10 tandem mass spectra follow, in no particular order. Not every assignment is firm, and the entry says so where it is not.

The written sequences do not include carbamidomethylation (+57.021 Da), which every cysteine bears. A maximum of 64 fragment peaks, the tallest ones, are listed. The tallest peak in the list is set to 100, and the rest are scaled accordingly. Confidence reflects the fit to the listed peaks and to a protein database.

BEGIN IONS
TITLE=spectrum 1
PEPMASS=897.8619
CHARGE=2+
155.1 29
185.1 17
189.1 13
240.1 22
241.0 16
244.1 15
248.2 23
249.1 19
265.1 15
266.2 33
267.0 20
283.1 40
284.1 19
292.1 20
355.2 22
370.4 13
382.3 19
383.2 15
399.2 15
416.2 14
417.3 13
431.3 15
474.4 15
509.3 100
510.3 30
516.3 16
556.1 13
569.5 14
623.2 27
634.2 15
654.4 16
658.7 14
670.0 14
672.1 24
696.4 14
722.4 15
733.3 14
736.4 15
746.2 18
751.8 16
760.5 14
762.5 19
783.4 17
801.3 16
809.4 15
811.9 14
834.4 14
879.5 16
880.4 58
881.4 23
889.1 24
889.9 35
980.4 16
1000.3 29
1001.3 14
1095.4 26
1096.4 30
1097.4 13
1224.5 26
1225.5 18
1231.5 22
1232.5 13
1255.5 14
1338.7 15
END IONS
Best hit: TSS(ph)TNEDEDLNPEQK(+8)
Estimated confidence: moderate
Alternative assignments: TSST(ph)NEDEDLNPEQK(+8) (very low); TS(ph)STNEDEDLNPEQK(+8) (very low)
Positional isomers that this scan does not fully resolve.
Organism: Homo sapiens
Marked peaks (top candidate): y4 509.3, y2 283.1, y2-NH3 266.2, y4 isotope 510.3, y1 155.1, y5 623.2, y9 1095.4, y10 1224.5, a6 672.1, y10 isotope 1225.5, y8 980.4, y6 736.4, y2-H2O 265.1, b2 189.1

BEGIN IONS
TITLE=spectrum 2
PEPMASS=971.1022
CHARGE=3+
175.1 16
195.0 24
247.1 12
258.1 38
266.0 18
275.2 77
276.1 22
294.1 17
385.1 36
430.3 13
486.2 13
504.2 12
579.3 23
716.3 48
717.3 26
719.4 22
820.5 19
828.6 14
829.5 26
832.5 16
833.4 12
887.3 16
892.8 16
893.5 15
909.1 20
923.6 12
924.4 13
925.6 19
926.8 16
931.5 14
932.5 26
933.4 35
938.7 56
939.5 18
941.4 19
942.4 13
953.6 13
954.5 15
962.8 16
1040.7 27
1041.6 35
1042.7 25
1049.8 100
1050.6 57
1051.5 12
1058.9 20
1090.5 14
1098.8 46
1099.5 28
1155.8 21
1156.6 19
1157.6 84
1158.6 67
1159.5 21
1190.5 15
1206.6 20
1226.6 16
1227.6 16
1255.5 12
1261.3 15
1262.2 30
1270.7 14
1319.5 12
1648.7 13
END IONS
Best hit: HHQTPDPHQEENHS(ph)PEVIGTWSLR
Estimated confidence: very high
Modifications: phosphorylation on S14
Precursor error: +0.4 ppm
Organism: Homo sapiens
Marked peaks: y17^2+ or y18-H3PO4^2+ 1049.8, y10 1157.6, b2 275.2, y10 isotope 1158.6, precursor-H3PO4^3+ 938.7, b6 716.3, y18^2+ 1098.8, b3-H2O 385.1, b8-NH3 933.4, b17^2+ 1040.7, b6 isotope 717.3, y16-H3PO4^2+ or b8-H2O 932.5, y6 719.4, y20-H3PO4^2+ or y19^2+ 1155.8, y23^3+ 925.6, y1 175.1, y11-H3PO4 1226.6, y7 832.5, b10-NH3 1190.5, y8 931.5, b4-H2O 486.2, b4 504.2, a2 247.1, y21^2+ 1255.5, y22^2+ or b11-NH3 1319.5

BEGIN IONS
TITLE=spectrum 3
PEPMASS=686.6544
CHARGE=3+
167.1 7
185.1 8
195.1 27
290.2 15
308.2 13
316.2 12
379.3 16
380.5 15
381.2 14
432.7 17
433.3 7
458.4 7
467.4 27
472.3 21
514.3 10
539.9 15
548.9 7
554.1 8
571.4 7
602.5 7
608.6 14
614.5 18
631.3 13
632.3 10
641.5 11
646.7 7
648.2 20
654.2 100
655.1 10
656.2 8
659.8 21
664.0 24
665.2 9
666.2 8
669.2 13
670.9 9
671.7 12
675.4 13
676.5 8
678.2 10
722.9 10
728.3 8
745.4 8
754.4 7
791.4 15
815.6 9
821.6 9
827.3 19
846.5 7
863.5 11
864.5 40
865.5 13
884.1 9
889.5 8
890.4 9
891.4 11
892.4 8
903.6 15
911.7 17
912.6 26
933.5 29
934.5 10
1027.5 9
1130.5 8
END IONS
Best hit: HGLAHDEMK(+8)S(ph)PR(+10)EPGYK(+8)
Estimated confidence: very high
Modifications: a heavy SILAC label on K9, phosphorylation on S10, a heavy SILAC label on R12 and a heavy SILAC label on K17
Precursor error: +0.7 ppm
Organism: Homo sapiens
Marked peaks: precursor-H3PO4^3+ 654.2, y7 864.5, b2 195.1, y8-H3PO4^2+ 467.4, y4 472.3, b4 379.3, b3-H2O 290.2, y13-H3PO4^2+ 791.4, b16-H3PO4^2+ 903.6, b3 308.2, y7 isotope 865.5, b6 631.3, b6^2+ 316.2, b8 891.4, b9^2+ 514.3, y12-H3PO4^2+ 722.9, b9 1027.5, b8 isotope 892.4, y7-H2O 846.5, a2 167.1, b11^2+ 646.7, b10-H3PO4^2+ 548.9

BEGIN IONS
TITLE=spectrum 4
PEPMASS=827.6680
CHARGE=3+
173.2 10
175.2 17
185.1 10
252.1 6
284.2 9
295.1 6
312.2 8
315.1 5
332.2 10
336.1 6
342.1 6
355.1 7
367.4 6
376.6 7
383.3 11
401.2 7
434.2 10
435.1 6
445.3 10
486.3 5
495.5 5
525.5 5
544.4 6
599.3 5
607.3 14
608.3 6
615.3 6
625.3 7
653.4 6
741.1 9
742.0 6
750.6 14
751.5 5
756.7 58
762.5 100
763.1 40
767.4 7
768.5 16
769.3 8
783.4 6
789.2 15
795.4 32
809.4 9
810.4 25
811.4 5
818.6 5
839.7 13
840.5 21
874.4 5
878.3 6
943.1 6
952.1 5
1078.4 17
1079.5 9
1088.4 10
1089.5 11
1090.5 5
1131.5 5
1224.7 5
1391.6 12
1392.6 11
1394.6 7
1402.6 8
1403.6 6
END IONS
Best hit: ERDHS(ph)PTPSVFNS(ph)DEERYR
Estimated confidence: low
Alternative assignments: ERDHSPTPS(ph)VFNS(ph)DEERYR (very low); ERDHSPT(ph)PSVFNS(ph)DEERYR (very low)
Positional isomers that this scan does not fully resolve.
Organism: Homo sapiens
Marked peaks (top candidate): precursor-H3PO4^3+ 795.4, y13^2+ 840.5, y1 175.2, b5-H3PO4 607.3, b3-H2O 383.3, y17-H2O^2+ 1089.5, b10-H3PO4 1088.4, b11^3+ 445.3, y6^2+ 434.2, y12-H3PO4^2+ or y11^2+ 741.1, y4^2+ 312.2, y5^2+ 376.6, y10 1394.6, b3 401.2, b9^2+ 544.4, b5-H3PO4 isotope 608.3, b9-H3PO4^2+ 495.5, y8-NH3 1131.5, y9-H3PO4^2+ 599.3

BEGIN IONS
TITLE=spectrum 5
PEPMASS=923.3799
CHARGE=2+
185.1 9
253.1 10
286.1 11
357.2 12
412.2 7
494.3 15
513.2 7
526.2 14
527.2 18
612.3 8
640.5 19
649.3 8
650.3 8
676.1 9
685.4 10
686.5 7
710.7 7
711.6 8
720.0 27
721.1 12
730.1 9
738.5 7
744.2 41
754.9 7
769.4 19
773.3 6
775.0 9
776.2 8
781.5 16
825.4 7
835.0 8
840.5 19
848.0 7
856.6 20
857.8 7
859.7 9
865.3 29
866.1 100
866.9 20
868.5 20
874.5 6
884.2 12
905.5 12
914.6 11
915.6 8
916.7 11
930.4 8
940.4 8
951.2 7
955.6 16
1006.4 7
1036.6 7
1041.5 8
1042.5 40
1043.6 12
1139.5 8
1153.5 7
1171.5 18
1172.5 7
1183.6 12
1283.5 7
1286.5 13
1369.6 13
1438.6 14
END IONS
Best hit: AGYST(ph)DESSSSSLHATR(+10)
Estimated confidence: low
Alternative assignments: AGYS(ph)TDESSSSSLHATR(+10) (very low)
Positional isomers that this scan does not fully resolve.
Organism: Homo sapiens
Marked peaks (top candidate): y10 1042.5, y8 868.5, y11 1171.5, y9 955.6, y7 781.5, y4 494.3, y13-H3PO4 1369.6, y12 1286.5, y3 357.2, y10 isotope 1043.6, y2 286.1, precursor-H2O^2+ 914.6, y13-H3PO4^2+ 685.4, y1 185.1, y11 isotope 1172.5, y11-H2O 1153.5

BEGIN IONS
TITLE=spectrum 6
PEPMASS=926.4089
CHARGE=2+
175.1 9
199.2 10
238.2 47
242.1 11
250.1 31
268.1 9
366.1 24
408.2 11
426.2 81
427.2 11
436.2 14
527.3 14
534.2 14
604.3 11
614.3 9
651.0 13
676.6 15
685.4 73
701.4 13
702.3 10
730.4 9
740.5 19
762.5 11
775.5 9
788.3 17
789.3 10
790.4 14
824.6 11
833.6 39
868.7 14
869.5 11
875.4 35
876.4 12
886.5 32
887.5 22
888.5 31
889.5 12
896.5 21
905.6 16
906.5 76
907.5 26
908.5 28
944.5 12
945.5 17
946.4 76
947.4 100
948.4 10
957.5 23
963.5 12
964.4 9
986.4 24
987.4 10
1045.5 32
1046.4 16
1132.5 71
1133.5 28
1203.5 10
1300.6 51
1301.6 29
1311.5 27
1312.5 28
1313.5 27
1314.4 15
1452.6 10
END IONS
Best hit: DAPTS(ph)PASVASSSSTPSSK(+8)
Estimated confidence: high
Modifications: phosphorylation on S5 and a heavy SILAC label on K19
Precursor error: +0.3 ppm
Organism: Homo sapiens
Marked peaks: y4 426.2, y10 946.4, y15-H3PO4^2+ 685.4, y12 1132.5, y14 1300.6, y17^2+ 833.6, y9 875.4, y11 1045.5, y14 isotope 1301.6, y12 isotope 1133.5, y8 788.3, y11 isotope 1046.4, y5 527.3, y7 701.4, y14^2+ 651.0, y9 isotope 876.4, y2 242.1, y4 isotope 427.2, y4-H2O 408.2, y13 1203.5, y6 614.3

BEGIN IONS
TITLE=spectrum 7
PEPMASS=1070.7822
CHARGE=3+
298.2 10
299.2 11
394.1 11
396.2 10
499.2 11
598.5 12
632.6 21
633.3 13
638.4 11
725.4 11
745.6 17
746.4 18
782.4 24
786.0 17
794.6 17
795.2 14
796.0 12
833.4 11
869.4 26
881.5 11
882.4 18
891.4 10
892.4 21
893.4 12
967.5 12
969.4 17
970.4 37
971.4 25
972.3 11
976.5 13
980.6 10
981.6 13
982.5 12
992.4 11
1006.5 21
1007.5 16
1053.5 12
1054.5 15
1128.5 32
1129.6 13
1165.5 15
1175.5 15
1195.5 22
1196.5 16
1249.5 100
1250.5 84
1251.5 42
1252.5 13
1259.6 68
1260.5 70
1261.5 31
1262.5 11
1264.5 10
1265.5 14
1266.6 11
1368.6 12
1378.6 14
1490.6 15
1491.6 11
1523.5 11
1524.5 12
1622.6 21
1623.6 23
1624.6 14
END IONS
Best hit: SSEEVDGQHPAQEEVPES(ph)PQTSGPEAENR(+10)
Estimated confidence: very high
Modifications: phosphorylation on S18 and a heavy SILAC label on R29
Precursor error: -1.6 ppm
Organism: Homo sapiens
Marked peaks: y9 970.4, y8 869.4, y9 isotope 971.4, y7 782.4, b15 isotope 1623.6, y11 1195.5, b15 1622.6, b9 969.4, y11 isotope 1196.5, b12 1265.5, y14^2+ or y15-H3PO4^2+ 795.2, b12^2+ or y12-H3PO4^2+ 633.3, b14 isotope 1524.5, y11^2+ 598.5, y2 299.2, b12 isotope 1266.6, y13 1491.6, y4 499.2, y6 725.4, b14 1523.5, y12-H3PO4 1264.5

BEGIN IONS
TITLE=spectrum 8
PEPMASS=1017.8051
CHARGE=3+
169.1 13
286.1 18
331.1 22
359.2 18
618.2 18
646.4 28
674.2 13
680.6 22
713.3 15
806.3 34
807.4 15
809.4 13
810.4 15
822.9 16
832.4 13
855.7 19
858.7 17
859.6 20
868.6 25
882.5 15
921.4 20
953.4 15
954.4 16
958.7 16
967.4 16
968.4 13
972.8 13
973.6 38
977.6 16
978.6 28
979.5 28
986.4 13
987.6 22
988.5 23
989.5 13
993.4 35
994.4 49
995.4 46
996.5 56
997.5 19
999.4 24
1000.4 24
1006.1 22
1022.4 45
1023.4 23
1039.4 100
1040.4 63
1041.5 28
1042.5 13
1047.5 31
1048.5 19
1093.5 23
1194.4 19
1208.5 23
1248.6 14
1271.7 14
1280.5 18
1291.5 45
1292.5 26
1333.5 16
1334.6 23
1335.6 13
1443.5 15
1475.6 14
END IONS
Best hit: unassigned

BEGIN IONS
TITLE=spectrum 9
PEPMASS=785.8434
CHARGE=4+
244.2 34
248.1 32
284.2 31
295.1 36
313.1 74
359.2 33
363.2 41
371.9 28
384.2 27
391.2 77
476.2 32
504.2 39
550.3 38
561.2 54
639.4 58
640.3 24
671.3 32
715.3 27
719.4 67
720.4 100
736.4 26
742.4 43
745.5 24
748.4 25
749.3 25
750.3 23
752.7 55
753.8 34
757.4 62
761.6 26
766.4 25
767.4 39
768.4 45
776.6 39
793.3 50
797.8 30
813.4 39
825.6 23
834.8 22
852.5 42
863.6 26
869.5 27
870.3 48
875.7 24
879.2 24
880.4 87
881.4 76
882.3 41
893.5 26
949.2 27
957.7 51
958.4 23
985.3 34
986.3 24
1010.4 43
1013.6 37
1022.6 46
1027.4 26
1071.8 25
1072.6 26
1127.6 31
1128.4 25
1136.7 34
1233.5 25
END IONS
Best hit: QSNAS(ph)SDVEVEEK(+8)ETSVSK(+8)EDTDHEEK(+8)
Estimated confidence: low
Alternative assignments: QSNASS(ph)DVEVEEK(+8)ETSVSK(+8)EDTDHEEK(+8) (low); QS(ph)NASSDVEVEEK(+8)ETSVSK(+8)EDTDHEEK(+8) (very low)
Positional isomers that this scan does not fully resolve.
Organism: Homo sapiens
Marked peaks (top candidate): y16^3+ 639.4, y17^2+ 1022.6, y8 1010.4, y4 550.3, y19^2+ 1136.7, y2 284.2, b8 869.5, b18-H3PO4^2+ or y16-H2O^2+ 949.2, y18^3+ 715.3, y15^2+ 893.5, y10 1233.5, y18^2+ 1071.8, y6 766.4, y14^2+ 825.6

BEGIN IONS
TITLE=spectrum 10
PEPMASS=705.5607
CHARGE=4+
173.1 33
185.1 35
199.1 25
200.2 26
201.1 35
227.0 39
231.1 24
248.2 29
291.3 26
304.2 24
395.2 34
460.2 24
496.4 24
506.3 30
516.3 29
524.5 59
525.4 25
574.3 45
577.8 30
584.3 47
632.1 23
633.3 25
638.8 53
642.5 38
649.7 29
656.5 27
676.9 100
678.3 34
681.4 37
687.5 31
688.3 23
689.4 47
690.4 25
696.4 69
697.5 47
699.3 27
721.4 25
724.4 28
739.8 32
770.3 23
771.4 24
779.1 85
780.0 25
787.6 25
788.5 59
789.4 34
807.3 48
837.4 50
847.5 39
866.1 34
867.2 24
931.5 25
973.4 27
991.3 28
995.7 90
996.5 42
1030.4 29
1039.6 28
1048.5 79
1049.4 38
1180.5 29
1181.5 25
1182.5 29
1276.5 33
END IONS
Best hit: EEK(+8)ESEDK(+8)PEIEDVGS(ph)DEEEEK(+8)K(+8)
Estimated confidence: high
Alternative assignments: EEK(+8)ES(ph)EDK(+8)PEIEDVGSDEEEEK(+8)K(+8) (very low)
Positional isomers that this scan does not fully resolve.
Modifications: a heavy SILAC label on K3, a heavy SILAC label on K8, phosphorylation on S16, a heavy SILAC label on K22 and a heavy SILAC label on K23
Precursor error: +0.9 ppm
Organism: Homo sapiens
Marked peaks (top candidate): y9-H3PO4 1048.5, y12-H3PO4^2+ 696.4, b14^2+ or b7-H2O 837.4, y6 807.3, y9-H3PO4 isotope 1049.4, precursor-H3PO4^4+ 681.4, y5 678.3, b3 395.2, b15^3+ or y15-H3PO4^3+ 577.8, b4-H2O 506.3, b8 or y8-H3PO4 991.3, b8-H2O 973.4, y2 291.3, b12-H2O^2+ 721.4, b8^2+ or y8-H3PO4^2+ 496.4, a2 231.1, y11-H3PO4^2+ 632.1

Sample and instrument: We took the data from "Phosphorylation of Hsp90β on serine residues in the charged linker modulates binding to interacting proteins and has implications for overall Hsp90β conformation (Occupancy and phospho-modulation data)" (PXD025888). Sampled organism(s): Homo sapiens. Measurements were performed with Orbitrap Fusion as the instrument. Fragment tolerance: 0.5 m/z.